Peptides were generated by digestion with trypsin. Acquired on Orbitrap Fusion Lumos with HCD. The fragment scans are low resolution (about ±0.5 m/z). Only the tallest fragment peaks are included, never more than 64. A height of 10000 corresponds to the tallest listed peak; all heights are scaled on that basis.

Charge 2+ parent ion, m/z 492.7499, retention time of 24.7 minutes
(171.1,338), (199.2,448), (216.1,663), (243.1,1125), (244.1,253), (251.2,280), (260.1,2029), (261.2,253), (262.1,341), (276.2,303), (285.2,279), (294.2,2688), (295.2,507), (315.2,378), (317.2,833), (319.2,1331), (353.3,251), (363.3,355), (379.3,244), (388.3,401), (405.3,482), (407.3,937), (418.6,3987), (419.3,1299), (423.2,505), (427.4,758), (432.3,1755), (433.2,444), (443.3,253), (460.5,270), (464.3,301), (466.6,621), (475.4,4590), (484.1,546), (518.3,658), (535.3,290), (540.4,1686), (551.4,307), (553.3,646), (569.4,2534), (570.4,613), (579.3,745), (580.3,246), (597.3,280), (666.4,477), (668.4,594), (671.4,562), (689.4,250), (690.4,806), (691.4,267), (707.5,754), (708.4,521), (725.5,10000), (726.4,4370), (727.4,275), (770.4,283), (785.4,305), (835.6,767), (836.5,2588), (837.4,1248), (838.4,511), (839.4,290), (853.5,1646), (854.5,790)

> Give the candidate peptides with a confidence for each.
MQGVHIGDK (firm)

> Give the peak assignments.
y2 at 262.1; y3 at 319.2; y4 at 432.3; y5 at 569.4; y6 at 668.4; y7 at 725.5; y8 at 853.5; b2 at 260.1; b3 at 317.2; b5 at 553.3; b6 at 666.4; y5-18 at 551.4; y7-18 at 707.5; y8-18 at 835.6; y8-17 at 836.5; b2-17 at 243.1; b5-18 at 535.3; a4 at 388.3; y4 M+1 at 433.2; y5 M+1 at 570.4; y7 M+1 at 726.4; y8-17 M+1 at 837.4; y8 M+1 at 854.5